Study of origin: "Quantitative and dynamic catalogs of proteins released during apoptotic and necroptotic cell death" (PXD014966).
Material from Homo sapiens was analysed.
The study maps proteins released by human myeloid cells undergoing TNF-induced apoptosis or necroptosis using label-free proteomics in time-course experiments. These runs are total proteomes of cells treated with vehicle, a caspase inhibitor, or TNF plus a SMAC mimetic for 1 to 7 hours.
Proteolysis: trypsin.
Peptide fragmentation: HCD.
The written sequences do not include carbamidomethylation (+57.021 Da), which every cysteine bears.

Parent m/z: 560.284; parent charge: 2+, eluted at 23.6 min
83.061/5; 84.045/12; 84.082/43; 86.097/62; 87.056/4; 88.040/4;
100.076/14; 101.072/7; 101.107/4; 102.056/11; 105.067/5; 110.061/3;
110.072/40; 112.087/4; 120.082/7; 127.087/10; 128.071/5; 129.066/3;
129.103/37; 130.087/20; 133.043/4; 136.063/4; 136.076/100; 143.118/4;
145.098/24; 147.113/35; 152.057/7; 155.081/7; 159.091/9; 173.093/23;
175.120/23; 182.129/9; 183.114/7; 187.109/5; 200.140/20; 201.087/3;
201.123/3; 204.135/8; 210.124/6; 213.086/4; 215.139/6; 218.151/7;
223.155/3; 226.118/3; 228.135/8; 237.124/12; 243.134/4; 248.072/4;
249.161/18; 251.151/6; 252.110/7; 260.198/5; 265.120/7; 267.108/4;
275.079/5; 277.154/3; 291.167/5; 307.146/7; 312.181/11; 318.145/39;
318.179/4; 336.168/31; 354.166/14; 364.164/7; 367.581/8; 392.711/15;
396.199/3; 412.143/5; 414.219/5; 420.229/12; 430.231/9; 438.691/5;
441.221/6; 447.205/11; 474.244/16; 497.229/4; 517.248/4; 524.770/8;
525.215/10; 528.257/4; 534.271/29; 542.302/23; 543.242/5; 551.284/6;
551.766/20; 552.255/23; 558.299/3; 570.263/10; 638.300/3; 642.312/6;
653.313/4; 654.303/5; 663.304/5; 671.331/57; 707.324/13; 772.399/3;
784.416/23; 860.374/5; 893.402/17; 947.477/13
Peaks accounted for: 147.113 [y1] | 260.198 [y2] | 420.229 [y3] | 534.271 [y4] | 671.331 [y5] | 336.168 [y5++] | 784.416 [y6] | 392.711 [y6++] | 947.477 [y7] | 474.244 [y7++] | 524.770 [y8++] | 173.093 [b2] | 860.374 [b7] | 129.103 [y1-H2O] | 130.087 [y1-NH3] | 517.248 [y4-NH3] | 654.303 [y5-NH3] | 155.081 [b2-H2O] | 318.145 [b3-H2O] | 145.098 [a2] | 551.284 [p-H2O++] | 223.155 [internal IH-CO] | 237.124 [internal TY-CO] | 249.161 [internal YI-CO] | 251.151 [internal IH] | 252.110 [internal HN] | 265.120 [internal TY] | 275.079 [internal NC] | 277.154 [internal YI] | 412.143 [internal HNC] | 528.257 [internal YIHN] | 84.082 [immonium K-NH3] | 86.097 [immonium L/I] | 87.056 [immonium N] | 101.107 [immonium K] | 110.072 [immonium H] | 133.043 [immonium C(cam)] | 136.076 [immonium Y]
ID: ATYIHNCLK
Estimated probability: 99%
Intensity explained: 61% | From protein: Vacuolar protein sorting-associated protein VTA1 homolog (VTA1, Q9NP79) | Residues: 149-157 | Measured neutral mass: 1118.553 Da | Residues the ladder does not order: none